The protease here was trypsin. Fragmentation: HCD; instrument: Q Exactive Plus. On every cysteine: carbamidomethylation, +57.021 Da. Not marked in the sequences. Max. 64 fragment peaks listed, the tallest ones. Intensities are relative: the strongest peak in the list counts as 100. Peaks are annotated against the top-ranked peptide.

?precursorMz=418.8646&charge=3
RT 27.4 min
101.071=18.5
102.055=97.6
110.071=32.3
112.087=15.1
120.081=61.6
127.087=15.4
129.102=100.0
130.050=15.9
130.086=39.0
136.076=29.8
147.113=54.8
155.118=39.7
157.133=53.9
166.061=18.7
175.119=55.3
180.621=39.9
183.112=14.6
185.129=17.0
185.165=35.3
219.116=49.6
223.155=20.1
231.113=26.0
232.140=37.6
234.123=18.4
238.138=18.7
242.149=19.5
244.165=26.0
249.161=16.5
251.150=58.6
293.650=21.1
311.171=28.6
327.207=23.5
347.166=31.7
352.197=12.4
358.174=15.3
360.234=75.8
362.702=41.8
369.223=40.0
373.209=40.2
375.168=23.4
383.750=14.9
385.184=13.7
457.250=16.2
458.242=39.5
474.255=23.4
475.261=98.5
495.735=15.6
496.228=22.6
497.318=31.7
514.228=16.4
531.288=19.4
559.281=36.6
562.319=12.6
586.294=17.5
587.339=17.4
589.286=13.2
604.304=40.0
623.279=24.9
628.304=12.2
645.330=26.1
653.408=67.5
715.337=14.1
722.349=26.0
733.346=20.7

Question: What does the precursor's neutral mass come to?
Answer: Mass (neutral) 1253.572 Da, computed as (m/z − 1.00728) × 3.

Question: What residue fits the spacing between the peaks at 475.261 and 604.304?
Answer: Gap: 129.043 | Match: glutamate (E) | Residue mass: 129.043

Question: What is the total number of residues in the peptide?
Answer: 10 residues long.

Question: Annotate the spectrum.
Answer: {"y1 +K": 147.113, "y3 +GR": 360.234, "y3^2+": 180.621, "y4 +N(+0.98)": 475.261, "y5 +E": 604.304, "y6 +E": 733.346, "b3 +M(+15.99)VQ": 375.168, "y1-H2O": 129.102, "y1-NH3": 130.086, "y4-H2O": 457.250, "y5-H2O": 586.294, "y5-H2O^2+": 293.650, "y6-H2O": 715.337, "y6-H2O^2+": 358.174, "y8-H2O^2+": 495.735, "y8-NH3^2+": 496.228, "b2-CH4SO": 183.112, "b3-CH4SO": 311.171, "b4-CH4SO": 458.242, "a2": 219.116, "immonium Q": 101.071, "immonium E": 102.055, "immonium R-NH3": 112.087, "immonium F": 120.081}

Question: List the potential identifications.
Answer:
- M(+15.99)VQFEEN(+0.98)GRK [high, 99%]

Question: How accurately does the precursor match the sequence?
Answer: Calculated m/z 418.8643 implies an error of +0.7 ppm.

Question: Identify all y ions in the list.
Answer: y1, y3, y4, y5 and y6.